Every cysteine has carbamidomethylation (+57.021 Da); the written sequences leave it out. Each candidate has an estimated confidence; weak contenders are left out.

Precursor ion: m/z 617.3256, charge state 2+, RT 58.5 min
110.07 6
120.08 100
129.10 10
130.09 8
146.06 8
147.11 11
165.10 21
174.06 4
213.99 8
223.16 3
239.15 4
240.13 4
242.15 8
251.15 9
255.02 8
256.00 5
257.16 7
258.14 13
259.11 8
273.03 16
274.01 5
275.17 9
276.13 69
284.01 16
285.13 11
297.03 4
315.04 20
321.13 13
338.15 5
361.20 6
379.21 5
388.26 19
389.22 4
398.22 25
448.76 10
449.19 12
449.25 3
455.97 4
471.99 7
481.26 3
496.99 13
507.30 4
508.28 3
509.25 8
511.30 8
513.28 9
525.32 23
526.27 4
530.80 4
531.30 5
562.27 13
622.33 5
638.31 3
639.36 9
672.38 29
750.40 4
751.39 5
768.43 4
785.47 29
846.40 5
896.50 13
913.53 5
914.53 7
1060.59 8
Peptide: [Acetyl]-MFQLFHLQK (prob. 99%)
Molecular formula: C59H88N14O13S; Monoisotopic mass: 1232.6376 Da; Bonds covered: 8 of 8; Organism: Homo sapiens; Neutral mass: 1232.637 Da
Fragment annotation:
110.07  imm. H
120.08  imm. F
129.10  y1-H2O+
130.09  y1-NH3+
146.06  a1+
147.11  y1+
174.06  b1+
223.16  internal HL-CO
242.15  internal QL
251.15  internal HL
257.16  y2-H2O+
258.14  y2-NH3+
275.17  y2+
276.13  internal FQ
285.13  internal FH
321.13  b2+
379.21  internal HLQ
388.26  y3+
389.22  internal FQL
398.22  internal LFH
448.76  y7-NH3++
449.19  b3+
507.30  y4-H2O+
511.30  internal LFHL
525.32  y4+
526.27  internal QLFH
530.80  y8++
531.30  y8++ M+1
562.27  b4+
672.38  y5+
785.47  y6+
846.40  b6+
896.50  y7-NH3+
913.53  y7+
1060.59  y8+

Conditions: In terms of species, the sample is from Homo sapiens. Acquired with HCD fragmentation.